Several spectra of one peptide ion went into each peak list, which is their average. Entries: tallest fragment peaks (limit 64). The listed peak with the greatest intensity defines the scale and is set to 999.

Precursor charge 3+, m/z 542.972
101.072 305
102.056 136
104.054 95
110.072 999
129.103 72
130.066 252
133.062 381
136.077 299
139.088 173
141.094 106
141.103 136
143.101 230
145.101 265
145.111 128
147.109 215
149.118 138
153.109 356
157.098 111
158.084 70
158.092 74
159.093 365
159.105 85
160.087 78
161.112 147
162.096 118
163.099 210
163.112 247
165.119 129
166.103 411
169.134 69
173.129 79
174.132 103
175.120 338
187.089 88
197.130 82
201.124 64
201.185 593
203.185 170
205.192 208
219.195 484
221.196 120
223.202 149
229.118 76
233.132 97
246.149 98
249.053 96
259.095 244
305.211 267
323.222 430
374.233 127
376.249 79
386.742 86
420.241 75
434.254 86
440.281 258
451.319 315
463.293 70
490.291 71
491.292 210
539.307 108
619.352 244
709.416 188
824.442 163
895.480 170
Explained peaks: [(110.072, "imm H"), (159.093, "imm W"), (175.120, "y(1)"), (101.072, "imm Q"), (305.211, "cleaved tag"), (619.352, "b(2)"), (491.292, "b(1)"), (709.416, "y(6)"), (895.480, "y(8)"), (824.442, "y(7)"), (539.307, "y(4)"), (158.092, "y(1)-NH3")]
Sequence: (itraq8)-WQIAN(deam)GIQHVR
Posterior probability: 99%
Other possibilities: nothing close
Intensity explained: 28%
Bonds covered: 7 of 10
Organism: Escherichia coli
Order not fixed by the main ion series: G6-I7, Q8-V10

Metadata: Sampled organism(s): Escherichia coli. Fragmentation: HCD.